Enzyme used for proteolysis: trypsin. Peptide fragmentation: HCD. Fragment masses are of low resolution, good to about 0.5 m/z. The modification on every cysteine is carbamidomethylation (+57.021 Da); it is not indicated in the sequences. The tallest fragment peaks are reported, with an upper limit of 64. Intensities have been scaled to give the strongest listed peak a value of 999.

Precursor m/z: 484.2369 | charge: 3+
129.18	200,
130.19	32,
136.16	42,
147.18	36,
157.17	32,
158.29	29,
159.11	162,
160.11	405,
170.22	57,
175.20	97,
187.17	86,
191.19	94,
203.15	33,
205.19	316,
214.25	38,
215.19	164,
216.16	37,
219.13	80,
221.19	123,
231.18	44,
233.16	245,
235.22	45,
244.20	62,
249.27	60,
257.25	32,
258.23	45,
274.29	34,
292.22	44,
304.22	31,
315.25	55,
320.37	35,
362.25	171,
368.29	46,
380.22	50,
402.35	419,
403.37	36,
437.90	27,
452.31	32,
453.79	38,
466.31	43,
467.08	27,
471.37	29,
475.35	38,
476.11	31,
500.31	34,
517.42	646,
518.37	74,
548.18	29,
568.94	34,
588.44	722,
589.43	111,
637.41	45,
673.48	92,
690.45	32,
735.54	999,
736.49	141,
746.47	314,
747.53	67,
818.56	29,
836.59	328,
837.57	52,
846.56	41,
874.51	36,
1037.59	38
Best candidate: AGWVYKPTDEER (90%)
PTMs: none | Mass error: +0.0 ppm | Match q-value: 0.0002 | Taxon: Deinococcus radiodurans | Stretches of unproven order: P7-T8, D9-E10
Fragment annotation: 746.47 y6; 129.18 b2; 159.11 immonium W; 175.20 y1; 747.53 y6 isotope; 315.25 b3; 136.16 immonium Y; 1037.59 y8; 874.51 y7; 568.94 y9 2+; 157.17 y1-H2O; 690.45 y11 2+; 452.31 b8 2+; 304.22 y2; 548.18 y4; 437.90 y7 2+